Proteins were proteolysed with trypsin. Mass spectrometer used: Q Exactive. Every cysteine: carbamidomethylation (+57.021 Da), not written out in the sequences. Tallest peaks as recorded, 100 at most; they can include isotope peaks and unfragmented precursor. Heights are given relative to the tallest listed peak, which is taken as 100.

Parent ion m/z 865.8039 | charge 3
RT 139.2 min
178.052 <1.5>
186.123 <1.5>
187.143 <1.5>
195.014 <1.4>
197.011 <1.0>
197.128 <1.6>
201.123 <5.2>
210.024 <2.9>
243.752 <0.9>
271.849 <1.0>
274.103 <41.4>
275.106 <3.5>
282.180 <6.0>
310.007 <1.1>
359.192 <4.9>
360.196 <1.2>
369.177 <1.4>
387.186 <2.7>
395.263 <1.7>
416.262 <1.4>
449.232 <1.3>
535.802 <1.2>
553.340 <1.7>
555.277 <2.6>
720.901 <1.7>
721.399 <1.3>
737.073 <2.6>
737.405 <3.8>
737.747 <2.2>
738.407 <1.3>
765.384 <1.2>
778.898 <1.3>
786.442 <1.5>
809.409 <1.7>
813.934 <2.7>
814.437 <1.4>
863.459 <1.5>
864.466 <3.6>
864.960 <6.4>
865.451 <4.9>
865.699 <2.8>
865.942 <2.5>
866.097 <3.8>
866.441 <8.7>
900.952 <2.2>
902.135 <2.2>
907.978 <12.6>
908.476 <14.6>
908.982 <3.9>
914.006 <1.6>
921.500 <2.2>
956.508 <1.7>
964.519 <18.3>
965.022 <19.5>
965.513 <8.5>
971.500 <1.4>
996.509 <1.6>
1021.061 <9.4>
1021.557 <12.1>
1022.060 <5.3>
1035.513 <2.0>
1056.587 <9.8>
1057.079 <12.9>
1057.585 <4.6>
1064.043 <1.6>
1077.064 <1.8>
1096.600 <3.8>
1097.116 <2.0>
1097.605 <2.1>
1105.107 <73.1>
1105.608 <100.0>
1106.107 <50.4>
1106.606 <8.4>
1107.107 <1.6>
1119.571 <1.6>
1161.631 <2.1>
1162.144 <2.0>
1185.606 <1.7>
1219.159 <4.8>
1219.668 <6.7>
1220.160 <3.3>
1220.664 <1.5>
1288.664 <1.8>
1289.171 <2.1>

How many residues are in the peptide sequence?
It contains 22 residues.

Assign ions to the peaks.
y3 +QIR 416.262 | y6 +LQE 786.442 | y8++ +RQ 535.802 | y11++ +QEL 720.901 | y12++ +W 813.934 | y14++ +ST 907.978 | y15++ +I 964.519 | y16++ +I 1021.061 | y17++ +A 1056.587 | y18++ +P 1105.107 | y20++ +DL 1219.159 | b3 +SAD 274.103 | b4 +L 387.186 | b6 +PA 555.277 | y18-NH3++ 1096.600 | b4-H2O 369.177 | a4 359.192 | int. IS 201.123 | int. LPA 282.180 | int. LPAI 395.263 | b3 iso1 275.106 | a4 iso1 360.196 | y11++ iso1 721.399 | y12++ iso1 814.437 | y14++ iso1 908.476 | y14++ iso2 908.982 | y15++ iso1 965.022 | y16++ iso1 1021.557 | y16++ iso2 1022.060 | y17++ iso1 1057.079 | y17++ iso2 1057.585 | y18++ iso1 1105.608 | y18++ iso2 1106.107 | y18++ iso3 1106.606 | y20++ iso1 1219.668 | y20++ iso2 1220.160 | y20++ iso3 1220.664

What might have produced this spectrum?
SADLPAIISTWQELRQLQEQIR
Confidence: high, 99%
Close rivals: -

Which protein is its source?
Serine--tRNA ligase, mitochondrial (SARS2, Q9NP81, Homo sapiens), residues 83 to 104.

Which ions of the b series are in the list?
b3, b4 and b6.